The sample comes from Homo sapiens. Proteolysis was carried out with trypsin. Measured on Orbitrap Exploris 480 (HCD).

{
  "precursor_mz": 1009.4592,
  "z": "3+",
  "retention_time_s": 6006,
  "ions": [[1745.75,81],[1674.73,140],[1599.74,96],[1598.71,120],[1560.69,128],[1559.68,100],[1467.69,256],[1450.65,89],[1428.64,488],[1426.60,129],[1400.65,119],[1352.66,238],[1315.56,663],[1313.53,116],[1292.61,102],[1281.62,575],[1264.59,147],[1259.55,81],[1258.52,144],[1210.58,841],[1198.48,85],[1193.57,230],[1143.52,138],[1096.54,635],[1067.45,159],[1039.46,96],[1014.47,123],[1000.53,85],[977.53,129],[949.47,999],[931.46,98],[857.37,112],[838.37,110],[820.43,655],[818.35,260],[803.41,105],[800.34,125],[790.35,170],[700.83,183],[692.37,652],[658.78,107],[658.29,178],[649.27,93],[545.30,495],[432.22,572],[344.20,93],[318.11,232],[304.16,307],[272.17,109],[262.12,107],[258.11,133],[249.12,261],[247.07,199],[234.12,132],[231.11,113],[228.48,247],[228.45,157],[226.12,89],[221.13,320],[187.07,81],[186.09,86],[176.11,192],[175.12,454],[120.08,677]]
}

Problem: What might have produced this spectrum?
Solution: FTLDCTHPVEDGIMDAANFEQFLQER
Estimated confidence: near certain

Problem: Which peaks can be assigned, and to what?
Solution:
949.47,y7
1210.58,y9
120.08,Imm-F
1315.56,b12
820.43,y6
692.37,y5
1096.54,y8
1281.62,y10
432.22,y3
545.30,y4
1428.64,b13
175.12,y1
221.13,a2
304.16,y2
249.12,b2
818.35,b7
1467.69,y12
1352.66,y11
318.11,int. MDA
1193.57,y9-NH3
247.07,int. MD
658.29,b12^2+
790.35,a7
1264.59,y10-NH3
1674.73,b15
1143.52,b10
258.11,int. EQ
234.12,int. NF-CO
1560.69,b14 isotope
800.34,b7-H2O
1014.47,b9
1598.71,y13
1400.65,a13
231.11,b2-H2O
262.12,int. NF
803.41,y6-NH3
1559.68,b14
931.46,y7-H2O
1039.46,b19^2+
649.27,b12-H2O^2+
344.20,b3-H2O
1450.65,y12-NH3
186.09,int. AN
187.07,int. DA
1745.75,b16

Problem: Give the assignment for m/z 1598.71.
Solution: The ion at m/z 1598.71 is y13, corresponding to the last 13 residues (MDAANFEQFLQER), charge 1+.

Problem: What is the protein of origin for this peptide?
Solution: Large ribosomal subunit protein eL22 (RPL22, P35268), residues 21 to 46.

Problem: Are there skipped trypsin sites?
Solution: Zero missed sites.

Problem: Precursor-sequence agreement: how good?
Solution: Taking 1009.4601 as the calculated m/z, the error equals -0.9 ppm.